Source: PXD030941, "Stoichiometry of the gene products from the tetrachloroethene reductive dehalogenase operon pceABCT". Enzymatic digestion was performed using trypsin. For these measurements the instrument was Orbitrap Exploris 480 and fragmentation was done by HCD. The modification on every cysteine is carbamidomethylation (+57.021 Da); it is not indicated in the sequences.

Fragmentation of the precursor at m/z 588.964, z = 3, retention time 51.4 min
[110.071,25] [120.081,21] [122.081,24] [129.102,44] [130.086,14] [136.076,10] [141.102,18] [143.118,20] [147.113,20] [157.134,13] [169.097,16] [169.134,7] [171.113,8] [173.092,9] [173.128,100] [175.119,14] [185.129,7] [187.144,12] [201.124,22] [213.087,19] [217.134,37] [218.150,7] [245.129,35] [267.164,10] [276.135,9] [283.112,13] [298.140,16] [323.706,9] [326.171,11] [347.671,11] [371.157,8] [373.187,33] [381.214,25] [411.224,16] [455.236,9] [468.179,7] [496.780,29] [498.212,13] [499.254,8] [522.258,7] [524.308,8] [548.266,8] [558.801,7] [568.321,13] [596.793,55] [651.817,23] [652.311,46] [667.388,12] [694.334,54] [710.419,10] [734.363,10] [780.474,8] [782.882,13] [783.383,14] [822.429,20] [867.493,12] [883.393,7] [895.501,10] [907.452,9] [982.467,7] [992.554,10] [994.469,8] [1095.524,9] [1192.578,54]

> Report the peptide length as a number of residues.
Peptide length = 15 residues.

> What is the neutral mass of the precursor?
(m/z − 1.00728) × 3 = 1763.870 Da.

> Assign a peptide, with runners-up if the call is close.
{"TVPFQPTGDKPVYCR": "99%"}

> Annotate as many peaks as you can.
120.081	immonium F
136.076	immonium Y
173.128	a2
175.119	y1
201.124	b2
217.134	int PF-CO
245.129	int PF
276.135	int FQ
347.671	y5²⁺
371.157	int PTGD
373.187	int PFQ
498.212	y3
499.254	int PTGDK
522.258	y13³⁺
548.266	y9²⁺
596.793	y10²⁺
651.817	y11-H2O²⁺
652.311	y11-NH3²⁺
694.334	y5
734.363	y12²⁺
782.882	y13²⁺
783.383	y13²⁺ 13C
822.429	y6
994.469	y8
1095.524	y9
1192.578	y10